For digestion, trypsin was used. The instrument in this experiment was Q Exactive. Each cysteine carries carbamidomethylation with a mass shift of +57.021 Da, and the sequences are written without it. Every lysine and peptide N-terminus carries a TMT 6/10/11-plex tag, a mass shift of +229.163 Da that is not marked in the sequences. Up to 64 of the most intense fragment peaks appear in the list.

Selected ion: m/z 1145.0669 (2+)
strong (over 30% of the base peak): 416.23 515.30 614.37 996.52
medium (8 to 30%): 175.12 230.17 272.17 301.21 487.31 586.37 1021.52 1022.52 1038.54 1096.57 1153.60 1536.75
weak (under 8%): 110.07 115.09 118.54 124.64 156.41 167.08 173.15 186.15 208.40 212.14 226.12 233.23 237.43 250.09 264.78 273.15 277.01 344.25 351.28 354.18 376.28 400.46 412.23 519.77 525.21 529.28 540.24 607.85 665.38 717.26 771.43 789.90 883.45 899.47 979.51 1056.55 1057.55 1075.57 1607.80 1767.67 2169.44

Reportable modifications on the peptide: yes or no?
Yes, it has phosphorylation on S16.

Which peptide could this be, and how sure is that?
ADVVPQQADPEFPRAS[Phospho]PR
Estimated confidence: confident

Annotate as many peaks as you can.
175.12: y1
226.12: int(PQ)
230.17: whole tag
272.17: y2
301.21: b1
354.18: int(PQQ)
412.23: y4-H3PO4
416.23: b2
487.31: a3
515.30: b3
519.77: y9-H3PO4²⁺
540.24: int(PQQAD)
586.37: a4
614.37: b4
665.38: y6-H3PO4
1038.54: y9-H3PO4
1153.60: b9

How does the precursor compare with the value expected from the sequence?
With a calculated m/z of 1145.0650, the error comes to +1.7 ppm.

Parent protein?
Calmodulin-regulated spectrin-associated protein 1 (CAMSAP1, Q5T5Y3), residues 548 to 565.

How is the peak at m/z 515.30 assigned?
The signal at m/z 515.30 corresponds to b3, namely the first 3 residues (ADV), charge 1+.